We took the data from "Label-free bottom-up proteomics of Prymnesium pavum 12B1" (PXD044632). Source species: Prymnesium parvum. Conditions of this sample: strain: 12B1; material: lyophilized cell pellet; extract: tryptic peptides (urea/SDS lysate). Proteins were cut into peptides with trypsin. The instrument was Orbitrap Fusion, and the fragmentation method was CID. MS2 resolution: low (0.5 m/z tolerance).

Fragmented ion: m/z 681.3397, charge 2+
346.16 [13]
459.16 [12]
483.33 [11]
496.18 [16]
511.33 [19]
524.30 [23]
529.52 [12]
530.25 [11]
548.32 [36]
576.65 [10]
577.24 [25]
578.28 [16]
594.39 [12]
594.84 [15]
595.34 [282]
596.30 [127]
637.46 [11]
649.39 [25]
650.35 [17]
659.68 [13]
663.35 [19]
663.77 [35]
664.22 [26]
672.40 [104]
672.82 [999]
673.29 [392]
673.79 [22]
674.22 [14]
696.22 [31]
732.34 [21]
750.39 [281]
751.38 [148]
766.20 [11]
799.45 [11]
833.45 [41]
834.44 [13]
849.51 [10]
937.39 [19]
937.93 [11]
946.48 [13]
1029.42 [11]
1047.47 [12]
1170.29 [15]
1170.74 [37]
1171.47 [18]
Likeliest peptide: SGVATITHFDASR [99%]
Molecular formula: C58H92N18O20 | Error: -6.4 ppm | Matched intensity: 78% | Bond coverage: 4 of 12 | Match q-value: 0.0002 | Source protein: 3-oxoacyl-[acyl-carrier-protein] synthase (AB1Y20_011575, A0AB34IGA7) | Location: 70-82 | Observed mass: 1360.665 Da
Ion assignments: y9 2+ at 524.30, y5-H2O at 577.24, y5 at 595.34, y5 iso1 at 596.30, prec-H2O 2+ at 672.82, prec-NH3 2+ at 673.29, y6 at 732.34, b8-NH3 at 750.39, b8-NH3 iso1 at 751.38, y7 at 833.45, y7 iso1 at 834.44